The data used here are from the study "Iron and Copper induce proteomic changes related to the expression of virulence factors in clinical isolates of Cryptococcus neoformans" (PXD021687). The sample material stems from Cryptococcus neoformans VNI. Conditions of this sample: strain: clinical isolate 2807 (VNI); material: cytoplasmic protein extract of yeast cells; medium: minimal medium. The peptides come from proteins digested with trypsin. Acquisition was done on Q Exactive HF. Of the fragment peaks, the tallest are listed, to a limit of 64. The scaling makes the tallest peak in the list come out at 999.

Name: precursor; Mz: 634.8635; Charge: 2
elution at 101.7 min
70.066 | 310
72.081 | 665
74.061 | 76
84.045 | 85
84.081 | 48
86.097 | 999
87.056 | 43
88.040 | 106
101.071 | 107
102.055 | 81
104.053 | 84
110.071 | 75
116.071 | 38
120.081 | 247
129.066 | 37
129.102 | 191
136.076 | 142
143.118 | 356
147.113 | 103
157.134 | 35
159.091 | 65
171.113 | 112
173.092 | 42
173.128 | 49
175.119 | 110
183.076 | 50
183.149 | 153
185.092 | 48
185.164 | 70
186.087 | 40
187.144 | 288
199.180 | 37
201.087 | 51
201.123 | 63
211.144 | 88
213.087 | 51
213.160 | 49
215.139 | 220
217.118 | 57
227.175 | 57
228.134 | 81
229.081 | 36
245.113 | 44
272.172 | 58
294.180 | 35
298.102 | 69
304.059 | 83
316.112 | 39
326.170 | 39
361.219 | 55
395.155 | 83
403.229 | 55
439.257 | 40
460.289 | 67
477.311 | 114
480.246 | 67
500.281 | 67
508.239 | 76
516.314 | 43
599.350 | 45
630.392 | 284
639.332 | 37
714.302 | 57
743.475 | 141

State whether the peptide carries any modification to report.
No, none to report.

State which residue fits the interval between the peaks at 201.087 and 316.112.
Here the gap is 115.025, a match for aspartate (D) with its residue mass of 115.027.

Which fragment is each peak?
70.066 [immonium P]; 72.081 [immonium V]; 84.045 [immonium E-H2O]; 86.097 [immonium L/I]; 88.040 [immonium D]; 102.055 [a1+]; 143.118 [internal LG-CO]; 171.113 [internal LG]; 173.092 [a2+]; 175.119 [y1+]; 183.076 [b2-H2O+]; 183.149 [internal PI-CO]; 185.092 [internal DP-CO]; 185.164 [internal IV-CO]; 199.180 [internal IL-CO]; 201.087 [b2+]; 211.144 [internal PI]; 213.087 [internal DP]; 213.160 [internal IV]; 227.175 [internal IL]; 298.102 [b3-H2O+]; 316.112 [b3+]; 326.170 [internal DPI]; 361.219 [y3+]; 395.155 [b4-H2O+]; 439.257 [internal DPIL]; 460.289 [y4+]; 477.311 [y9++]; 508.239 [b5-H2O+]; 630.392 [y6+]; 639.332 [b6+]; 743.475 [y7+]

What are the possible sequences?
EADPILGIVSVR, probability 99%

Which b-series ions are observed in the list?
b2, b3 and b6.

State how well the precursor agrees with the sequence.
The error is -0.9 ppm relative to the theoretical m/z of 634.8641.